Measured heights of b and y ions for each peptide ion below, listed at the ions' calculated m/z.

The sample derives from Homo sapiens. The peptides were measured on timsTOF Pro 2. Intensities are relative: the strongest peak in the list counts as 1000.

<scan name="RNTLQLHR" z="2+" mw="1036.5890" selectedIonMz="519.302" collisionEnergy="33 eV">
<ms2>
<p mz="425.26" intensity="537" ion="y_3"/>
<p mz="485.28" intensity="1000" ion="b_4"/>
<p mz="553.32" intensity="705" ion="y_4"/>
<p mz="613.34" intensity="853" ion="b_5"/>
<p mz="666.40" intensity="463" ion="y_5"/>
<p mz="726.43" intensity="926" ion="b_6"/>
<p mz="767.45" intensity="484" ion="y_6"/>
<p mz="863.48" intensity="631" ion="b_7"/>
<p mz="881.50" intensity="242" ion="y_7"/>
</ms2>
</scan>

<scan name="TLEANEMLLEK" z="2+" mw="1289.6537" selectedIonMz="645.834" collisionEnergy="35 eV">
<ms2>
<p mz="344.18" intensity="709" ion="b_3"/>
<p mz="502.32" intensity="962" ion="y_4"/>
<p mz="658.30" intensity="506" ion="b_6"/>
<p mz="762.41" intensity="658" ion="y_6"/>
<p mz="947.49" intensity="1000" ion="y_8"/>
<p mz="1076.53" intensity="570" ion="y_9"/>
</ms2>
</scan>

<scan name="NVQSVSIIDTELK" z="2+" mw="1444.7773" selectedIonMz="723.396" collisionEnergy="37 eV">
<ms2>
<p mz="342.18" intensity="922" ion="b_3"/>
<p mz="389.24" intensity="422" ion="y_3"/>
<p mz="429.21" intensity="667" ion="b_4"/>
<p mz="490.29" intensity="1000" ion="y_4"/>
<p mz="528.28" intensity="900" ion="b_5"/>
<p mz="605.31" intensity="833" ion="y_5"/>
<p mz="615.31" intensity="822" ion="b_6"/>
<p mz="718.40" intensity="267" ion="y_6"/>
<p mz="831.48" intensity="778" ion="y_7"/>
<p mz="918.51" intensity="978" ion="y_8"/>
<p mz="956.50" intensity="622" ion="b_9"/>
<p mz="1017.58" intensity="556" ion="y_9"/>
<p mz="1104.61" intensity="689" ion="y_10"/>
<p mz="1232.67" intensity="100" ion="y_11"/>
</ms2>
</scan>

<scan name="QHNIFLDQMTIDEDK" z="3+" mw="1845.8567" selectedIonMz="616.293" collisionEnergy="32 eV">
<ms2>
<p mz="380.17" intensity="328" ion="b_3"/>
<p mz="391.18" intensity="273" ion="y_3"/>
<p mz="493.25" intensity="212" ion="b_4"/>
<p mz="506.21" intensity="1000" ion="y_4"/>
<p mz="619.29" intensity="611" ion="y_5"/>
<p mz="640.32" intensity="535" ion="b_5"/>
<p mz="720.34" intensity="490" ion="y_6"/>
<p mz="753.40" intensity="263" ion="b_6"/>
<p mz="851.38" intensity="444" ion="y_7"/>
<p mz="868.43" intensity="258" ion="b_7"/>
<p mz="979.44" intensity="293" ion="y_8"/>
<p mz="996.49" intensity="263" ion="b_8"/>
<p mz="1094.47" intensity="192" ion="y_9"/>
</ms2>
</scan>

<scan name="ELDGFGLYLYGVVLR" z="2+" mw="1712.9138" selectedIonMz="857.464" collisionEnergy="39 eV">
<ms2>
<p mz="358.16" intensity="761" ion="b_3"/>
<p mz="543.36" intensity="704" ion="y_5"/>
<p mz="706.42" intensity="873" ion="y_6"/>
<p mz="732.36" intensity="789" ion="b_7"/>
<p mz="819.51" intensity="1000" ion="y_7"/>
<p mz="982.57" intensity="605" ion="y_8"/>
<p mz="1095.66" intensity="690" ion="y_9"/>
<p mz="1152.68" intensity="845" ion="y_10"/>
<p mz="1584.88" intensity="169" ion="y_14"/>
</ms2>
</scan>

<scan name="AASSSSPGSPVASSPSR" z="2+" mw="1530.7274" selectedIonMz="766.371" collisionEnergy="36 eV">
<ms2>
<p mz="359.20" intensity="577" ion="y_3"/>
<p mz="404.18" intensity="673" ion="b_5"/>
<p mz="446.24" intensity="1000" ion="y_4"/>
<p mz="491.21" intensity="635" ion="b_6"/>
<p mz="533.27" intensity="539" ion="y_5"/>
<p mz="604.30" intensity="692" ion="y_6"/>
<p mz="645.28" intensity="96" ion="b_8"/>
<p mz="703.37" intensity="221" ion="y_7"/>
<p mz="732.32" intensity="731" ion="b_9"/>
<p mz="800.43" intensity="721" ion="y_8"/>
<p mz="887.46" intensity="644" ion="y_9"/>
<p mz="1041.53" intensity="346" ion="y_11"/>
<p mz="1128.56" intensity="365" ion="y_12"/>
<p mz="1389.66" intensity="461" ion="y_15"/>
</ms2>
</scan>

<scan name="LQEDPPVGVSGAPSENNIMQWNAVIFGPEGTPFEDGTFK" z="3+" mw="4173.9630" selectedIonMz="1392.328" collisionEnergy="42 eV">
<ms2>
<p mz="486.22" intensity="729" ion="b_4"/>
<p mz="764.85" intensity="1000" ion="y_14++"/>
<p mz="779.39" intensity="495" ion="b_7"/>
<p mz="821.39" intensity="776" ion="y_15++"/>
<p mz="836.41" intensity="523" ion="b_8"/>
<p mz="940.44" intensity="570" ion="y_8"/>
<p mz="1150.57" intensity="710" ion="b_12"/>
<p mz="1186.06" intensity="430" ion="y_21++"/>
<p mz="1324.61" intensity="448" ion="y_12"/>
<p mz="1513.21" intensity="551" ion="y_27++"/>
<p mz="1528.70" intensity="196" ion="y_14"/>
</ms2>
</scan>

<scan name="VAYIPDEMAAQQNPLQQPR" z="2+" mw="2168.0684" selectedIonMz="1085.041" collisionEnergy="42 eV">
<ms2>
<p mz="334.18" intensity="849" ion="b_3"/>
<p mz="400.23" intensity="444" ion="y_3"/>
<p mz="447.26" intensity="586" ion="b_4"/>
<p mz="528.29" intensity="1000" ion="y_4"/>
<p mz="738.43" intensity="354" ion="y_6"/>
<p mz="852.47" intensity="596" ion="y_7"/>
<p mz="919.42" intensity="344" ion="b_8"/>
<p mz="980.53" intensity="263" ion="y_8"/>
<p mz="990.46" intensity="91" ion="b_9"/>
<p mz="1108.59" intensity="525" ion="y_9"/>
<p mz="1179.62" intensity="232" ion="y_10"/>
<p mz="1317.61" intensity="212" ion="b_12"/>
<p mz="1381.70" intensity="344" ion="y_12"/>
</ms2>
</scan>

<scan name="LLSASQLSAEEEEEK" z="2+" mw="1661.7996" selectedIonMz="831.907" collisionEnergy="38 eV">
<ms2>
<p mz="227.18" intensity="632" ion="b_2"/>
<p mz="276.16" intensity="708" ion="y_2"/>
<p mz="314.21" intensity="387" ion="b_3"/>
<p mz="385.24" intensity="481" ion="b_4"/>
<p mz="472.28" intensity="472" ion="b_5"/>
<p mz="534.24" intensity="519" ion="y_4"/>
<p mz="600.34" intensity="500" ion="b_6"/>
<p mz="663.28" intensity="585" ion="y_5"/>
<p mz="713.42" intensity="708" ion="b_7"/>
<p mz="792.33" intensity="387" ion="y_6"/>
<p mz="863.36" intensity="773" ion="y_7"/>
<p mz="950.39" intensity="1000" ion="y_8"/>
<p mz="1000.53" intensity="443" ion="b_10"/>
<p mz="1063.48" intensity="519" ion="y_9"/>
<p mz="1191.54" intensity="708" ion="y_10"/>
<p mz="1258.62" intensity="443" ion="b_12"/>
<p mz="1278.57" intensity="302" ion="y_11"/>
<p mz="1436.64" intensity="453" ion="y_13"/>
</ms2>
</scan>

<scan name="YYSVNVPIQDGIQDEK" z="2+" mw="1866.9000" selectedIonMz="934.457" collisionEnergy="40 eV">
<ms2>
<p mz="327.13" intensity="602" ion="b_2"/>
<p mz="391.18" intensity="297" ion="y_3"/>
<p mz="414.17" intensity="500" ion="b_3"/>
<p mz="513.23" intensity="305" ion="b_4"/>
<p mz="519.24" intensity="633" ion="y_4"/>
<p mz="627.28" intensity="234" ion="b_5"/>
<p mz="689.35" intensity="609" ion="y_6"/>
<p mz="726.35" intensity="1000" ion="b_6"/>
<p mz="804.37" intensity="312" ion="y_7"/>
<p mz="823.40" intensity="86" ion="b_7"/>
<p mz="932.43" intensity="508" ion="y_8"/>
<p mz="1064.54" intensity="453" ion="b_9"/>
<p mz="1142.57" intensity="438" ion="y_10"/>
<p mz="1236.59" intensity="359" ion="b_11"/>
<p mz="1241.64" intensity="664" ion="y_11"/>
<p mz="1355.68" intensity="422" ion="y_12"/>
<p mz="1454.75" intensity="156" ion="y_13"/>
</ms2>
</scan>

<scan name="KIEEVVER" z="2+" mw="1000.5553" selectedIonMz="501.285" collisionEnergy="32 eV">
<ms2>
<p mz="304.16" intensity="486" ion="y_2"/>
<p mz="403.23" intensity="708" ion="y_3"/>
<p mz="500.27" intensity="107" ion="b_4"/>
<p mz="502.30" intensity="551" ion="y_4"/>
<p mz="599.34" intensity="250" ion="b_5"/>
<p mz="631.34" intensity="477" ion="y_5"/>
<p mz="698.41" intensity="231" ion="b_6"/>
<p mz="760.38" intensity="1000" ion="y_6"/>
<p mz="827.45" intensity="208" ion="b_7"/>
<p mz="873.47" intensity="991" ion="y_7"/>
</ms2>
</scan>

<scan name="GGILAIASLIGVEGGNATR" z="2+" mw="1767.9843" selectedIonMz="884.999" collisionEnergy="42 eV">
<ms2>
<p mz="341.22" intensity="708" ion="b_4"/>
<p mz="412.26" intensity="623" ion="b_5"/>
<p mz="461.25" intensity="170" ion="y_4"/>
<p mz="518.27" intensity="651" ion="y_5"/>
<p mz="525.34" intensity="538" ion="b_6"/>
<p mz="575.29" intensity="538" ion="y_6"/>
<p mz="596.38" intensity="745" ion="b_7"/>
<p mz="683.41" intensity="604" ion="b_8"/>
<p mz="704.33" intensity="623" ion="y_7"/>
<p mz="796.49" intensity="1000" ion="b_9"/>
<p mz="803.40" intensity="547" ion="y_8"/>
<p mz="860.42" intensity="934" ion="y_9"/>
<p mz="909.58" intensity="396" ion="b_10"/>
<p mz="966.60" intensity="632" ion="b_11"/>
<p mz="973.51" intensity="217" ion="y_10"/>
<p mz="1065.67" intensity="396" ion="b_12"/>
<p mz="1086.59" intensity="604" ion="y_11"/>
<p mz="1173.62" intensity="547" ion="y_12"/>
<p mz="1194.71" intensity="245" ion="b_13"/>
<p mz="1244.66" intensity="745" ion="y_13"/>
<p mz="1251.73" intensity="585" ion="b_14"/>
<p mz="1357.74" intensity="198" ion="y_14"/>
<p mz="1422.80" intensity="85" ion="b_16"/>
<p mz="1428.78" intensity="198" ion="y_15"/>
</ms2>
</scan>

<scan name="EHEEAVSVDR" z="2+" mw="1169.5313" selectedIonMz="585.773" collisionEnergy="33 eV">
<ms2>
<p mz="267.11" intensity="857" ion="b_2"/>
<p mz="396.15" intensity="543" ion="b_3"/>
<p mz="476.25" intensity="757" ion="y_4"/>
<p mz="575.31" intensity="357" ion="y_5"/>
<p mz="596.23" intensity="157" ion="b_5"/>
<p mz="646.35" intensity="786" ion="y_6"/>
<p mz="695.30" intensity="600" ion="b_6"/>
<p mz="775.39" intensity="1000" ion="y_7"/>
<p mz="904.44" intensity="971" ion="y_8"/>
</ms2>
</scan>

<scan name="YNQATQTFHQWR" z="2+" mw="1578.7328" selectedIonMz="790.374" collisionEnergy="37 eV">
<ms2>
<p mz="278.11" intensity="227" ion="b_2"/>
<p mz="361.20" intensity="535" ion="y_2"/>
<p mz="406.17" intensity="330" ion="b_3"/>
<p mz="477.21" intensity="281" ion="b_4"/>
<p mz="489.26" intensity="330" ion="y_3"/>
<p mz="578.26" intensity="254" ion="b_5"/>
<p mz="626.32" intensity="1000" ion="y_4"/>
<p mz="706.32" intensity="357" ion="b_6"/>
<p mz="773.38" intensity="341" ion="y_5"/>
<p mz="874.43" intensity="362" ion="y_6"/>
<p mz="1002.49" intensity="406" ion="y_7"/>
<p mz="1103.54" intensity="406" ion="y_8"/>
<p mz="1174.58" intensity="232" ion="y_9"/>
<p mz="1302.63" intensity="195" ion="y_10"/>
</ms2>
</scan>